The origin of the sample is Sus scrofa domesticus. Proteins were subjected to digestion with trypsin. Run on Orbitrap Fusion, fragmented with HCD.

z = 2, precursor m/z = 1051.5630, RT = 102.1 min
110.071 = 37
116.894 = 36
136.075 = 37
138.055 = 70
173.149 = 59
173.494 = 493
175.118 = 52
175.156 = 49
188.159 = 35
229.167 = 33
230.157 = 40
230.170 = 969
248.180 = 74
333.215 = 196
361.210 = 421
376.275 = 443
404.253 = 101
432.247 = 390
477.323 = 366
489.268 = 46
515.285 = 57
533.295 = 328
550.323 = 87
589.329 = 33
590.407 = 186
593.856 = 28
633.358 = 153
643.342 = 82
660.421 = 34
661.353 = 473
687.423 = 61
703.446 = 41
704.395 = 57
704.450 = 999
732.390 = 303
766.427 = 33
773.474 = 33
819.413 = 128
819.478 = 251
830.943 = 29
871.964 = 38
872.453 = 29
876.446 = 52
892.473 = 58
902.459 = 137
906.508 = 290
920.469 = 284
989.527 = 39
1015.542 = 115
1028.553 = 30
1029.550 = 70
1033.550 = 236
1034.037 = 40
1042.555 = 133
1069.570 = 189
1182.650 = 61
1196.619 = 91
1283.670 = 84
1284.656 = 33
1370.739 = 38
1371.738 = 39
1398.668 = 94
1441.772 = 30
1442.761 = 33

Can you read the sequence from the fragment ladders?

The 2+ precursor at m/z 1051.5630 corresponds to a neutral mass of 2101.111 Da.

The y ladder begins at 19.018 (water plus a proton) and is read from the C-terminus:
y1 376.275: +357.257 = K(+229.16)
y2 477.323: +101.048 = T
y3 590.407: +113.084 = L/I
y4 704.450: +114.043 = N
y5 819.478: +115.028 = a gap consistent with D
y6 906.508: +87.030 = S
y7 1069.570: +163.062 = Y
y8 1182.650: +113.080 = L/I
y10 1370.739: +188.089 = possibly S + T
y11 1441.772: +71.033 = A
Interval from the last y ion to the full peptide (MH+): 660.35 = a gap (residues unknown)

b ions read from the N-terminal end; the starting point is a proton (1.007):
b1 361.210: +360.203 = M with the terminal +229.16
b2 432.247: +71.037 = A
b3 533.295: +101.048 = T
b4 661.353: +128.058 = Q
b5 732.390: +71.037 = A
b7 920.469: +188.079 = possibly G + M, or S + T
b8 1033.550: +113.081 = L/I
b9 1196.619: +163.069 = Y
b11 1398.668: +202.049 = possibly D + S

These steps get as far as (+229.16)-MATQA[188.079 Da]LYS[115.028 Da]NLTK(+229.16), leaving the gaps open. Leu and Ile weigh the same, so both are written L.

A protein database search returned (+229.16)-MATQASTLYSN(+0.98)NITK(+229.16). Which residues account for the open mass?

188.079 Da is ST, whose residues add up to 188.080.
115.028 Da is N(+0.98), whose residues add up to 115.027.
The whole peptide comes to 2101.113 Da, against 2101.111 measured.

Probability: 99%
Explained peaks: 704.450: y4, 230.170: cleaved tag, 661.353: b4, 376.275: y1, 361.210: b1, 432.247: b2, 477.323: y2, 533.295: b3, 732.390: b5, 906.508: y6, 920.469: b7, 819.478: y5, 1033.550: b8, 333.215: a1, 1069.570: y7, 590.407: y3, 633.358: a4, 902.459: b7-H2O, 1042.555: precursor-H2O 2+, 1015.542: b8-H2O, 404.253: a2, 1398.668: b11, 1196.619: b9, 643.342: b4-H2O, 1182.650: y8, 687.423: y4-NH3, 892.473: a7, 704.395: a5, 515.285: b3-H2O, 1371.738: y10 M+1, 1370.739: y10, 136.075: immonium Y, 1441.772: y11